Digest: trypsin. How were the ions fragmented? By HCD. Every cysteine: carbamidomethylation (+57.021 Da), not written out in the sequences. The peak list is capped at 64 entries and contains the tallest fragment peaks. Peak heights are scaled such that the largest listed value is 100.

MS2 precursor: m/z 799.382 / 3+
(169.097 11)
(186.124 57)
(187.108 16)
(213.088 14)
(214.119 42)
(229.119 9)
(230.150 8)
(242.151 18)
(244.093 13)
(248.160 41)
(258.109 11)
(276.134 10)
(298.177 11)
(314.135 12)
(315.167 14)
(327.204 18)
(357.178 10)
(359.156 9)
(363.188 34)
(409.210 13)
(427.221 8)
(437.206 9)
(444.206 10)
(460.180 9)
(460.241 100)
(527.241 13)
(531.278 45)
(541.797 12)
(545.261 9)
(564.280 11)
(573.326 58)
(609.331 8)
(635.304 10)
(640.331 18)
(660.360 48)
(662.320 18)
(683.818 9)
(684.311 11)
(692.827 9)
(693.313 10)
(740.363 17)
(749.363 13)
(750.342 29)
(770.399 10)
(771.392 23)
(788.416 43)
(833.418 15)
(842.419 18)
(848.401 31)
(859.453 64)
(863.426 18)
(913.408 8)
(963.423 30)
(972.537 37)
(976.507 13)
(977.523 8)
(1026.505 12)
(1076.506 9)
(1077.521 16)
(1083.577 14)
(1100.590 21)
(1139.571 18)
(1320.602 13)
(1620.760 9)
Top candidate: NVISSFQGMIDQLDWMAPDTK
Posterior probability: 0.99
Modifications: none
Theoretical neutral mass: 2395.1188 Da
Share of listed intensity explained: 37%
Cleavages seen: 12 of 20
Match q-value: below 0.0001
Neutral mass: 2395.124 Da
Assignments: y_2+ at 248.16, y_3+ at 363.19, y_4+ at 460.24, y_5+ at 531.28, y_6+ at 662.32, y_7+ at 848.40, y_8+ at 963.42, y_9+ at 1076.51, y_14+ at 1620.76, b_2+ at 214.12, b_3+ at 327.20, b_8+ at 833.42, y_2-H2O+ at 230.15, a_2+ at 186.12, internal PDT at 314.14, internal IDQ at 357.18